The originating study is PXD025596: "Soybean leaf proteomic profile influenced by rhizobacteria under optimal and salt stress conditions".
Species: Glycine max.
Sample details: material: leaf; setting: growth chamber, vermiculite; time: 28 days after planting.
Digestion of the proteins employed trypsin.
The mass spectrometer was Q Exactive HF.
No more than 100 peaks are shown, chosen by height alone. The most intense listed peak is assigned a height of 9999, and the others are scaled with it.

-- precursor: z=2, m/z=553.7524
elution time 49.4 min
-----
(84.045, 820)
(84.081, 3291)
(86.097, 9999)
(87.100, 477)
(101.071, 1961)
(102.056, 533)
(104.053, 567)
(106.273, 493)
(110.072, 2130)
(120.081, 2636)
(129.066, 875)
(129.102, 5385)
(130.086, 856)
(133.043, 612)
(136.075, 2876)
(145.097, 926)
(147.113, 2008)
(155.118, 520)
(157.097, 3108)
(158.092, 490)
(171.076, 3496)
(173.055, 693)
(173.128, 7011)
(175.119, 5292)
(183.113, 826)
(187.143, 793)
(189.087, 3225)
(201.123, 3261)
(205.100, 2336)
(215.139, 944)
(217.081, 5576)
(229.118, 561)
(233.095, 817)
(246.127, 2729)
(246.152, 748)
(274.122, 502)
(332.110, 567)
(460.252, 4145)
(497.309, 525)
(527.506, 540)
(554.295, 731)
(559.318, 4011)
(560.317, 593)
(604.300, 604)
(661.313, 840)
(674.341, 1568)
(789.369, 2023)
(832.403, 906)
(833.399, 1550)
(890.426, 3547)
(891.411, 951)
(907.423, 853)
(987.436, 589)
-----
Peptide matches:
  TDTDDVGLDR (near certain, 99%)
Modifications: none | Calculated monoisotopic mass: 1105.4887 Da | Precursor mass error: +1.4 ppm | Share of listed intensity explained: 41% | Bond coverage: 6 of 9 | Organism: Glycine max | Precursor neutral mass: 1105.490 Da | Stretches of unproven order: T1-D2, G7-D9
Assignments:
mz,ion
86.097,imm(L/I)
87.100,imm(L/I) M+1
158.092,y1-NH3
175.119,y1
189.087,a2
217.081,b2
332.110,internal DTD
460.252,y4
559.318,y5
560.317,y5 M+1
674.341,y6
789.369,y7
890.426,y8
987.436,y9-H2O